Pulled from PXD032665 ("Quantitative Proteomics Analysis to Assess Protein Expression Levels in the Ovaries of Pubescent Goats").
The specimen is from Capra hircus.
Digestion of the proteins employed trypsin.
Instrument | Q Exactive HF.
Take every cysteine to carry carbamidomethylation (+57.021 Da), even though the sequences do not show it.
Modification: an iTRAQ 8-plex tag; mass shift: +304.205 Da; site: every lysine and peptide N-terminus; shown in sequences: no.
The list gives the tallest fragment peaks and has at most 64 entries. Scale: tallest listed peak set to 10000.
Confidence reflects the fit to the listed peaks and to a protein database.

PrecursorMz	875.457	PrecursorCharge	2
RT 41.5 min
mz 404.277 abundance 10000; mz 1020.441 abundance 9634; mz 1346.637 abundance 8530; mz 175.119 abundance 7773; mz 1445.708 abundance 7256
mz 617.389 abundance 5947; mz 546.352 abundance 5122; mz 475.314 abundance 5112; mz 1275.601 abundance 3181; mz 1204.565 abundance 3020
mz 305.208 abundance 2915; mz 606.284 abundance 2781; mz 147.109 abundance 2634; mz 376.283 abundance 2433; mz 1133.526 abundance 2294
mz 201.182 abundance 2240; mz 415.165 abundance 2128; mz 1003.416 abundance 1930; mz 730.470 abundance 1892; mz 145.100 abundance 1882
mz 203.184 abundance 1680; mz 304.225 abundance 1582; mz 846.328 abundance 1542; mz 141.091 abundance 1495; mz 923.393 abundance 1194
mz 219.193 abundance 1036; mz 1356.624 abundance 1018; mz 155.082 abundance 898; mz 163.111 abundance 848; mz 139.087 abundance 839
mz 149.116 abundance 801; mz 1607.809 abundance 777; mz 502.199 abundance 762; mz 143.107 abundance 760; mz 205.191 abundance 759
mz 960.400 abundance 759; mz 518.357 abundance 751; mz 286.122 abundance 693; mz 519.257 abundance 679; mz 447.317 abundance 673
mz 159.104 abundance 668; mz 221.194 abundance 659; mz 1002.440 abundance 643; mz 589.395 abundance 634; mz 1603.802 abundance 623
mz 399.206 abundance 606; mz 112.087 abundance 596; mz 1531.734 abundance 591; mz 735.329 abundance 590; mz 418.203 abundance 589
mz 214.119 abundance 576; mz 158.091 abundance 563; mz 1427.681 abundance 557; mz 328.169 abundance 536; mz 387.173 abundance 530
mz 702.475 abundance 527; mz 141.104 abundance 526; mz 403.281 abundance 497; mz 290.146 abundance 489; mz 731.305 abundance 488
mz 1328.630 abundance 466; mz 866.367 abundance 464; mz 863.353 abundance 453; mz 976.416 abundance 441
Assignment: VAAALPGMESTQDR
Probability: 99%
PTMs: only the fixed ones | Cleavages seen: 13 of 13 | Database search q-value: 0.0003 | Protein match: RAB6A, member RAS onco family (RAB6A, A0A452FVZ7) | Position in protein: 170-183 | Taxon: Capra hircus | Measured neutral mass: 1748.899 Da
Ion assignments: y1 (175.119), y2 (290.146), y3 (418.203), y4 (519.257), y5 (606.284), y6 (735.329), y7 (866.367), y8 (923.393), y9 (1020.441), y10 (1133.526), y11 (1204.565), y12 (1275.601), y13 (1346.637), b1 (404.277), b2 (475.314), b3 (546.352), b4 (617.389), b5 (730.470), y1-NH3 (158.091), y9-H2O (1002.440), y9-NH3 (1003.416), y13-H2O (1328.630), a1 (376.283), a2 (447.317), a3 (518.357), a4 (589.395), internal-PG (155.082), internal-AAA (214.119), internal-PGM (286.122), internal-LPGM (399.206), internal-PGME (415.165), internal-PGMES (502.199), R-NH3 immonium (112.087)